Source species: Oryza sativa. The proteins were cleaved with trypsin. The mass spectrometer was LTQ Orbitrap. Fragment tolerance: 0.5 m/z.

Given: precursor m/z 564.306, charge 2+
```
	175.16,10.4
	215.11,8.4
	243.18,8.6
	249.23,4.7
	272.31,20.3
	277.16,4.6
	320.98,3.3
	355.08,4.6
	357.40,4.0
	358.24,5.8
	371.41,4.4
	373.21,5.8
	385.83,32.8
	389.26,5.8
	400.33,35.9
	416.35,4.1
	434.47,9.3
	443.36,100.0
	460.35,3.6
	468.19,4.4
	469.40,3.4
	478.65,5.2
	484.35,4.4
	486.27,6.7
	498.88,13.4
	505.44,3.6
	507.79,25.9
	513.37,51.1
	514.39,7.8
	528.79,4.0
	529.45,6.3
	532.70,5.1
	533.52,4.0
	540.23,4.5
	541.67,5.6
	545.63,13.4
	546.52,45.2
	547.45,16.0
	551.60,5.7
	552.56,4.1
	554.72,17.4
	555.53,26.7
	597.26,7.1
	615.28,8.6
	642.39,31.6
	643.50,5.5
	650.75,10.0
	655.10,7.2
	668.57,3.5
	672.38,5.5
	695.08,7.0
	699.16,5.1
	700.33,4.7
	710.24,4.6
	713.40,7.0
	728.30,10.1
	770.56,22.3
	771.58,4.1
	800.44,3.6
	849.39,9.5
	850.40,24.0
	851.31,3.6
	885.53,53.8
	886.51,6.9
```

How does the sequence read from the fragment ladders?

The precursor at m/z 564.306 with charge 2+ has a neutral mass of 1126.597 Da.

y ladder (C-terminus first), start = water + proton (19.018):
y1 175.16: +156.14 = R
y2 272.31: +97.15 = P
y3 400.33: +128.02 = K/Q
y4 513.37: +113.04 = L/I
y5 642.39: +129.02 = E
y6 713.40: +71.01 = A
y7 770.56: +57.16 = G
y8 885.53: +114.97 = D
From the final y ion to the whole peptide (MH+): 242.07 = possibly E + L/I, or K/Q + N (order not shown)

b ions: N-terminus first, starting mass one proton (1.007):
b2 243.18: +242.17 = possibly E + L/I, or K/Q + N (order not shown)
b3 358.24: +115.06 = D
b? 486.27: +128.03 = possibly K/Q, or A + G (order not shown)
b? 615.28: +129.01 = E
b? 728.30: +113.02 = L/I
From the last b ion up to MH+ less water: 381.29 = a stretch of undetermined residues

These singly charged ions give only part of the sequence: [gap 242.17]DGAEL(K/Q)PR. Mass does not tell L from I, so L stands for either.

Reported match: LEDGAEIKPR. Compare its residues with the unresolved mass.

- LE: calculated 242.127, observed 242.17
Its calculated mass is 1126.598 Da, and the precursor gives 1126.597.

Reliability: very strong
Labelled peaks:
* 443.36 = y_8^2+
* 885.53 = y_8
* 513.37 = y_4
* 400.33 = y_3
* 385.83 = y_7^2+
* 642.39 = y_5
* 555.53 = parent-H2O^2+
* 507.79 = y_9^2+
* 770.56 = y_7
* 272.31 = y_2
* 498.88 = y_9-H2O^2+
* 175.16 = y_1
* 728.30 = b_7
* 434.47 = y_8-H2O^2+
* 243.18 = b_2
* 615.28 = b_6
* 215.11 = a_2
* 514.39 = y_4 13C
* 597.26 = b_6-H2O
* 713.40 = y_6
* 886.51 = y_8 13C
* 486.27 = b_5
* 358.24 = b_3
* 643.50 = y_5 13C
* 771.58 = y_7 13C